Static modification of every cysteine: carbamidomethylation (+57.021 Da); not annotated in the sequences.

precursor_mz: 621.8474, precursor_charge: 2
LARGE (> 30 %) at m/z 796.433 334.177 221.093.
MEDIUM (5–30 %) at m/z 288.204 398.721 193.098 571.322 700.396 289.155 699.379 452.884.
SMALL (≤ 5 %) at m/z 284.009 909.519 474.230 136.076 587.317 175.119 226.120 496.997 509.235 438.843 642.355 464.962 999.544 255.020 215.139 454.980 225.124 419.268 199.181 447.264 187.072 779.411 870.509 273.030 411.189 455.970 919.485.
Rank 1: GYLLPGAPADLR (confidence 99%)
PTMs: none
Calculated mass: 1241.6768 Da
Precursor error: +2.8 ppm
Bond coverage: 8 of 11
Annotation: y8 at 796.433 | b3 at 334.177 | b2 at 221.093 | y2 at 288.204 | y8²⁺ at 398.721 | a2 at 193.098 | y5 at 571.322 | y7 at 699.379 | y9 at 909.519 | immonium Y at 136.076 | y1 at 175.119 | int PGA at 226.120 | int PGAPAD at 509.235 | y6 at 642.355 | a4 at 419.268 | b4 at 447.264 | int AD at 187.072 | y8-NH3 at 779.411

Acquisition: The material is from Homo sapiens. Proteins were digested with trypsin. Tandem mass spectra were obtained by HCD.